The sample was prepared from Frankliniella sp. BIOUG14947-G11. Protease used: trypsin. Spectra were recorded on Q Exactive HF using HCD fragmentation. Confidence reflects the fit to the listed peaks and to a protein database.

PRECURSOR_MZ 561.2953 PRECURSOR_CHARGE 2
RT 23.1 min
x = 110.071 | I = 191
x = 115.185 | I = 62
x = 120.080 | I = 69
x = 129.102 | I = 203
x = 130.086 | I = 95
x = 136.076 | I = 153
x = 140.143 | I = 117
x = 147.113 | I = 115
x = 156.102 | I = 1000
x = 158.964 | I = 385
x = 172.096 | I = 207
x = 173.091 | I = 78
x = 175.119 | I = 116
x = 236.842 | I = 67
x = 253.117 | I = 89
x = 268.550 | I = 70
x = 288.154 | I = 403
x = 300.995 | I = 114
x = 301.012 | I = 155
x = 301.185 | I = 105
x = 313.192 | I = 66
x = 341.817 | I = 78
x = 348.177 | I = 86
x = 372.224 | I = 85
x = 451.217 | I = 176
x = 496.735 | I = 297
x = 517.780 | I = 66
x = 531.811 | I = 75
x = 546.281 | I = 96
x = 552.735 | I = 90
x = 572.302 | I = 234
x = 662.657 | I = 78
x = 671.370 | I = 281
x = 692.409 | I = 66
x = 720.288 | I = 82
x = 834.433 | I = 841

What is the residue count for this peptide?
Peptide length = 10 residues.

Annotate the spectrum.
y1 at 147.11, y3 at 301.19, y4 at 372.22, y6 at 572.30, y7 at 671.37, y8 at 834.43, y9^2+ at 517.78, b2 at 288.15, b3 at 451.22, y1-H2O at 129.10, y1-NH3 at 130.09, imm(Y) at 136.08

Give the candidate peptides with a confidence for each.
SK(lac)YVAEAGPK (90%)

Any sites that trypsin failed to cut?
No, none.

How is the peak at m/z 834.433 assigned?
The identity of the m/z 834.433 peak is y8: the last 8 residues (YVAEAGPK), charge 1+.

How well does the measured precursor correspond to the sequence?
The deviation from the calculated m/z of 561.2955 is -0.3 ppm.

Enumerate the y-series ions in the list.
y1, y3, y4, y6, y7, y8 and y9.